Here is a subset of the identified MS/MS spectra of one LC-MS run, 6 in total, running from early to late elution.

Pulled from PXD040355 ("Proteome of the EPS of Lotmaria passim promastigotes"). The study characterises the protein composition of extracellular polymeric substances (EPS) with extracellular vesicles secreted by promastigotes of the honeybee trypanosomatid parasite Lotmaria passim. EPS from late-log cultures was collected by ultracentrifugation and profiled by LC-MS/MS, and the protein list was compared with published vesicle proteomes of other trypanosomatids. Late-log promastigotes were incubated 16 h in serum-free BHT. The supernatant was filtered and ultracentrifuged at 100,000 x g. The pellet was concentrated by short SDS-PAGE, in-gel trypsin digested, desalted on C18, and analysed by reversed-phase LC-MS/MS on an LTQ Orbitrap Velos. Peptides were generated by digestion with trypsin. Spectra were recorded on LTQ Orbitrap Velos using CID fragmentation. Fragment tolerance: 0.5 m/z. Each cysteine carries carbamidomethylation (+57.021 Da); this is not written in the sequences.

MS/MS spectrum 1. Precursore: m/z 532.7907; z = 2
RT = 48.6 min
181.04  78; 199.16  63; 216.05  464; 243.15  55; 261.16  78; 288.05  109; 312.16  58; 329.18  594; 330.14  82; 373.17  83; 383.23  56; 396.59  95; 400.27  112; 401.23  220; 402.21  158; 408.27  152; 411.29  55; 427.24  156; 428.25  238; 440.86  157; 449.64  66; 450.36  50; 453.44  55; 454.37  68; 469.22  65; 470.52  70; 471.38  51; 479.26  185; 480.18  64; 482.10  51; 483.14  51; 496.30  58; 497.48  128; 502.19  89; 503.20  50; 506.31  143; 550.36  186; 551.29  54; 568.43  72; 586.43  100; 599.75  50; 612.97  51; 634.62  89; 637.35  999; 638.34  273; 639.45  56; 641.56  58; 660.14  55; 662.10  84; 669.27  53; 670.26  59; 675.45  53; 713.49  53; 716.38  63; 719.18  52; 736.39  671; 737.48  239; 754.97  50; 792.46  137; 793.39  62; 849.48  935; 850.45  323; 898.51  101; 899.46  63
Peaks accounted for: 199.16 is b2-NH3, 216.05 is b2, 243.15 is y2-H2O, 261.16 is y2, 312.16 is b3-NH3, 329.18 is b3, 400.27 is a4, 408.27 is y3, 411.29 is b4-NH3, 428.25 is b4, 479.26 is y4, 480.18 is y4 13C, 550.36 is y5, 551.29 is y5 13C, 586.43 is b6, 637.35 is y6, 638.34 is y6 13C, 736.39 is y7, 737.48 is y7 13C, 849.48 is y8, 850.45 is y8 13C
Top hit: SQLVSAAFNK
Reliability: secure, 99%
Lower-ranked matches: none
Measured neutral mass: 1063.567 Da; Order taken from the database: S1-Q2, N9-K10

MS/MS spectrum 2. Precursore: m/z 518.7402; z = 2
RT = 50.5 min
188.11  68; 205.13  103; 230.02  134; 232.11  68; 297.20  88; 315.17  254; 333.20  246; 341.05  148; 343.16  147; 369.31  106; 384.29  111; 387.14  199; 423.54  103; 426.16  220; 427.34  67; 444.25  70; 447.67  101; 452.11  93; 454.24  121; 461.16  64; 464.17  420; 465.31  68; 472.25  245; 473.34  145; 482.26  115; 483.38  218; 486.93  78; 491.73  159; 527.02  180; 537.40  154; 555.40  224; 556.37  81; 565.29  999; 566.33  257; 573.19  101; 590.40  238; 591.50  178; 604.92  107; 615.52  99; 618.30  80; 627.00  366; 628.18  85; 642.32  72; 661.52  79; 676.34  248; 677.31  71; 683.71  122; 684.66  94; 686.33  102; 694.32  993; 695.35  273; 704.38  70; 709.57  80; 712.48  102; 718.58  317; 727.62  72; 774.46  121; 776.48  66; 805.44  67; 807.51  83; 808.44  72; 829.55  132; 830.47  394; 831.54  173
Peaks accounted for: 230.02 is b3, 232.11 is y2, 315.17 is a4 or y3-H2O, 333.20 is y3, 343.16 is b4, 444.25 is a5, 454.24 is b5-H2O, 461.16 is y9^2, 464.17 is y4, 465.31 is y4 13C, 472.25 is b5, 565.29 is y5, 566.33 is y5 13C, 573.19 is b6, 676.34 is y6-H2O or a7, 686.33 is b7-H2O, 694.32 is y6, 695.35 is y6 13C, 704.38 is b7, 805.44 is b8, 807.51 is y7
Top hit: DGGLETMTGR
Reliability: secure, 99%
Lower-ranked matches: none
Measured neutral mass: 1035.466 Da; Order taken from the database: G9-R10

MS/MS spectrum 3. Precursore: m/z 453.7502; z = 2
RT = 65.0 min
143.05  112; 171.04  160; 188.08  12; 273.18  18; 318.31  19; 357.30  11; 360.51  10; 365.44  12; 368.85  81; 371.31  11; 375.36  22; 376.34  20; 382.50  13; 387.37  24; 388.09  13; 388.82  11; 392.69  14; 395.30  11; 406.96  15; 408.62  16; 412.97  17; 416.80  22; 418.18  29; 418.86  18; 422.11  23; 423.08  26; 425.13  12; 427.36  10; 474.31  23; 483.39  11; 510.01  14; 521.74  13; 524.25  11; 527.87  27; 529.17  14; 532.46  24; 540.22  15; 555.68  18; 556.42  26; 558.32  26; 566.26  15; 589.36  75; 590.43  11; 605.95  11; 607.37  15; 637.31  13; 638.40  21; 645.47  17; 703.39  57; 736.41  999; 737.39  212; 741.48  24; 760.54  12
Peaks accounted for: 143.05 is a2, 171.04 is b2, 368.85 is y6^2, 375.36 is y3, 418.18 is y7^2, 474.31 is y4, 532.46 is b5, 589.36 is y5, 590.43 is y5 13C, 736.41 is y6, 737.39 is y6 13C
Top hit: AVFDVIDK
Reliability: secure, 99%
Lower-ranked matches: none
Measured neutral mass: 905.486 Da; Order taken from the database: I6-K8

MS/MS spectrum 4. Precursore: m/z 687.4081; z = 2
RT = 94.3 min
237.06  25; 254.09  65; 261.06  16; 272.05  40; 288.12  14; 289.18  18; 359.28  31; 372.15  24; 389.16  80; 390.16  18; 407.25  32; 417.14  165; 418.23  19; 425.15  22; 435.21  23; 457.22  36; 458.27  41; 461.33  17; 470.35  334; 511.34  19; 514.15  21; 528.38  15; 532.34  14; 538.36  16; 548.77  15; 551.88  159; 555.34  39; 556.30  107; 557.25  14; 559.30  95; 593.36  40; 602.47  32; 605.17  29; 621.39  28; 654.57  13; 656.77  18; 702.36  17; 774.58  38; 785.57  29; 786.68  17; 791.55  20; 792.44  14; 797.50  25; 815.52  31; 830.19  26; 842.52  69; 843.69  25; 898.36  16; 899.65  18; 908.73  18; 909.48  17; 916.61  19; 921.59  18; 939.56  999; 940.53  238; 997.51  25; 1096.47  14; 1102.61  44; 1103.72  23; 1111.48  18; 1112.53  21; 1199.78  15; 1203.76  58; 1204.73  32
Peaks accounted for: 254.09 is b3-H2O, 272.05 is b3, 359.28 is y3, 407.25 is a4, 417.14 is b4-H2O, 418.23 is b4-H2O 13C, 435.21 is b4, 458.27 is y4, 470.35 is y9^2, 514.15 is b5-H2O, 551.88 is y10^2, 559.30 is y5, 593.36 is y11-H2O^2, 602.47 is y11^2, 702.36 is b7, 785.57 is y7, 786.68 is y7 13C, 797.50 is b8-H2O, 815.52 is b8, 842.52 is y8, 843.69 is y8 13C, 939.56 is y9, 940.53 is y9 13C, 997.51 is b10-H2O, 1102.61 is y10, 1103.72 is y10 13C, 1203.76 is y11, 1204.73 is y11 13C
Top hit: AVTYPGLLTVAIR
Reliability: secure, 99%
Lower-ranked matches: none
Measured neutral mass: 1372.802 Da; Order taken from the database: A1-V2, A11-R13

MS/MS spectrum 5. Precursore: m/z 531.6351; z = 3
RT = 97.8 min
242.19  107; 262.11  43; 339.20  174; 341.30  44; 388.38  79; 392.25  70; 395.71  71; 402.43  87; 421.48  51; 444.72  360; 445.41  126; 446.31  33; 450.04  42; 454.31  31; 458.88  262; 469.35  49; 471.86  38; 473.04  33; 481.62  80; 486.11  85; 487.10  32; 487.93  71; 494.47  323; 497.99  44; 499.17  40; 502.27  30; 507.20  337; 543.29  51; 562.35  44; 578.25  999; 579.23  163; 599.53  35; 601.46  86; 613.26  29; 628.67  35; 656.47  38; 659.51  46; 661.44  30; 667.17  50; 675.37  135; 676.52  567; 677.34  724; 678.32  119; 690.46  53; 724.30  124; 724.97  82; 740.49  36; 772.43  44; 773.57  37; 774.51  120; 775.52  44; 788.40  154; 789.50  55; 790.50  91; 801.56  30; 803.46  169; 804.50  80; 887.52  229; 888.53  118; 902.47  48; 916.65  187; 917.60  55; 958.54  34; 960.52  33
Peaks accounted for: 242.19 is b2, 339.20 is b3, 392.25 is y3, 395.71 is y7^2, 402.43 is b7^2, 458.88 is b8^2, 507.20 is y4, 578.25 is y5, 579.23 is y5 13C, 601.46 is b11^2, 656.47 is b6, 676.52 is y12^2, 677.34 is y6, 678.32 is y6 13C, 724.30 is b13^2, 740.49 is y13^2, 772.43 is y7-H2O, 790.50 is y7, 803.46 is b7, 804.50 is b7 13C, 916.65 is b8, 917.60 is b8 13C
Top hit: LKPFIGFLVADMNK
Reliability: secure, 99%
Lower-ranked matches: none
Measured neutral mass: 1591.883 Da; Order taken from the database: F4-G6, M12-N13

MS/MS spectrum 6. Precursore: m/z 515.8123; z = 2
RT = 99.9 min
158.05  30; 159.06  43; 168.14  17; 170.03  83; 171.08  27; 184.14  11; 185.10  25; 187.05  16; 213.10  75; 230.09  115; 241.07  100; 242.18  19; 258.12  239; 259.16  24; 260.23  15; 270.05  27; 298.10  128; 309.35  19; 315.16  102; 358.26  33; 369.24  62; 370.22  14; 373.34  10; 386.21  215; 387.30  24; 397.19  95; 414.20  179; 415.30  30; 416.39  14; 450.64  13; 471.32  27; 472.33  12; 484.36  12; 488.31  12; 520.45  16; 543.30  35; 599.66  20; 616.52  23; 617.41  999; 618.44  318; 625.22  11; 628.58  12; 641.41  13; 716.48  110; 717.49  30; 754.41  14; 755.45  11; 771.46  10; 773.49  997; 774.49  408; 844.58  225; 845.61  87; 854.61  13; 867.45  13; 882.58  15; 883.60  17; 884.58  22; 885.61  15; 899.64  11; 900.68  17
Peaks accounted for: 230.09 is a2, 241.07 is b2-NH3, 258.12 is b2, 298.10 is b3-NH3, 315.16 is b3, 386.21 is a4, 397.19 is b4-NH3, 414.20 is b4, 415.30 is b4 13C, 617.41 is y5, 618.44 is y5 13C, 716.48 is y6, 717.49 is y6 13C, 773.49 is y7, 774.49 is y7 13C, 844.58 is y8, 845.61 is y8 13C, 884.58 is b8, 885.61 is b8 13C
Top hit: WAGVPFILK
Reliability: probable, 90%
Lower-ranked matches: none
Measured neutral mass: 1029.610 Da; Order taken from the database: P5-L8